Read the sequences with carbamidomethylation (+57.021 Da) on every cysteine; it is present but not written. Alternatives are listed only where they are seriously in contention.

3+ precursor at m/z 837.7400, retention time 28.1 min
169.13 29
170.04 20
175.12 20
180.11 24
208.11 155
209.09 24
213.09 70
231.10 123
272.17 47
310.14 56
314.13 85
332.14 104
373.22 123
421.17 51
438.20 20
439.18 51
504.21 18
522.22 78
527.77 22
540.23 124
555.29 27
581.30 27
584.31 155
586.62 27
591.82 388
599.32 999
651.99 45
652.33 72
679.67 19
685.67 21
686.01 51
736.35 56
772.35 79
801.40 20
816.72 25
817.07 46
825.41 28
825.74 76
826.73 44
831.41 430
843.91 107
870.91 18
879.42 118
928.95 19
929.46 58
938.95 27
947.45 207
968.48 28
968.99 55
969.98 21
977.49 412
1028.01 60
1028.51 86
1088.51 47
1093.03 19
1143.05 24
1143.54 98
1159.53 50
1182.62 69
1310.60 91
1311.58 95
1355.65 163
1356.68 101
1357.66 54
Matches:
- QPTETPVASQSSDKPSRDPETPR selected as M+1, leaning, 65%
- Q(+0.98)PTETPVASQSSDKPSRDPETPR, doubtful, 25%
The 1 Da shift has two readings: isotope or deamidation.
Protein: Cell division cycle-associated protein 3 (CDCA3, Q99618) | Protein positions: 157-179 | Species: Homo sapiens
Matched peaks for the leading candidate: 175.12 -> y1; 272.17 -> y2; 373.22 -> y3; 599.32 -> y5; 527.77 -> y9^2; 1182.62 -> y10; 591.82 -> y10^2; 843.91 -> y15^2; 879.42 -> y16^2; 928.95 -> y17^2; 977.49 -> y18^2; 1028.01 -> y19^2; 1143.05 -> y21^2; 581.30 -> y5-H2O; 870.91 -> y16-NH3^2; 968.48 -> y18-H2O^2; 208.11 -> b2-H2O; 209.09 -> b2-NH3; 310.14 -> b3-NH3; 438.20 -> b4-H2O; 439.18 -> b4-NH3; 540.23 -> b5-NH3; 1311.58 -> b13-NH3; 947.45 -> b18-H2O^2; 831.41 -> parent-H2O^3; 213.09 -> int. DP; 231.10 -> int. TE; 314.13 -> int. TET-H2O; 332.14 -> int. TET; 929.46 -> y17^2 isotope; 968.99 -> y18-H2O^2 isotope; 1028.51 -> y19^2 isotope

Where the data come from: organism=Homo sapiens. Protein cleavage by trypsin. How were the ions fragmented? By HCD.